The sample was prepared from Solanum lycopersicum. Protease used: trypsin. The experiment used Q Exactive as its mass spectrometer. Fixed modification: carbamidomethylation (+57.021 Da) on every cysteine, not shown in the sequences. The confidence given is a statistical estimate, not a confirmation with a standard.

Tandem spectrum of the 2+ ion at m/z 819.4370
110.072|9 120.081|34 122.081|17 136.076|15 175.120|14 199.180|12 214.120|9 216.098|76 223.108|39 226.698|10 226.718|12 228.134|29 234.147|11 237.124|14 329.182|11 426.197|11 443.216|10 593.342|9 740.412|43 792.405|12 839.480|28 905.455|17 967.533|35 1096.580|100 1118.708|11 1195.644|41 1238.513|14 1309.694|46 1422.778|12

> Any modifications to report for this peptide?
No, none.

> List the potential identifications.
TNLNVEQVFFSIAR
Assignment confidence: 0.99

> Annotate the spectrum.
- 175.120: y1
- 593.342: y5
- 740.412: y6
- 839.480: y7
- 967.533: y8
- 1096.580: y9
- 1195.644: y10
- 1309.694: y11
- 1422.778: y12
- 216.098: b2
- 329.182: b3
- 426.197: b4-NH3
- 214.120: int. NV
- 228.134: int. NL
- 120.081: F immonium

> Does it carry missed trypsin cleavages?
There are none.

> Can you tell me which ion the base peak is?
m/z: 1096.580 | Ion: y9 | Description: the last 9 residues (EQVFFSIAR), charge 1+